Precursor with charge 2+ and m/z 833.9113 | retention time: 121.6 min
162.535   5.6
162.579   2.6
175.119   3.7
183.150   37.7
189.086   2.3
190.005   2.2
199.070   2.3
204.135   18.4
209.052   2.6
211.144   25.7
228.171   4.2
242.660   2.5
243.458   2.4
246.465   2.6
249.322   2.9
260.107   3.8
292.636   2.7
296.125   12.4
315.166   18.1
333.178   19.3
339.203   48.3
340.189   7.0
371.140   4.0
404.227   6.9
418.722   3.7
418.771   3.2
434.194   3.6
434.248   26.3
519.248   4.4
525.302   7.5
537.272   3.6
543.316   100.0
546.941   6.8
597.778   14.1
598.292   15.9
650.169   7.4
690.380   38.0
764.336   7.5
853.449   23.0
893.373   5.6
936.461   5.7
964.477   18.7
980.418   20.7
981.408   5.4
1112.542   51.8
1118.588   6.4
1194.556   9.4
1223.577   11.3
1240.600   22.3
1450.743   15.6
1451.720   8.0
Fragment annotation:
y2 +GK	204.135
y3 +E	333.178
y5 +PI	543.316
y6 +F	690.380
y7 +Y	853.449
y9 +MQ	1112.542
y10 +Q	1240.600
y12 +PL	1450.743
y3-H2O	315.166
y5-H2O	525.302
y8-NH3	964.477
y10-NH3	1223.577
b2-H2O	199.070
b3-H2O	296.125
b5-H2O	537.272
a2	189.086
int(PL-CO)	183.150
int(PL)	211.144
int(QM)	260.107
int(PLQ)	339.203
int(PIE)	340.189
Likeliest peptide: DTPLQMQYFPIEGK
Confidence: 99%
Share of listed intensity explained: 71%; Cleavages seen: 8 of 13; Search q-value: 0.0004; Order taken from the database: D1-T2, P3-L4, M6-Q7, P10-I11, G13-K14

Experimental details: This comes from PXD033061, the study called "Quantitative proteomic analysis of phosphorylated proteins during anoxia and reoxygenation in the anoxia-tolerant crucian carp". The specimen is from Carassius carassius. Experimental condition: material: brain; extract: phosphopeptides (TiO2 enrichment). The sample was digested using trypsin. Instrument = Q Exactive.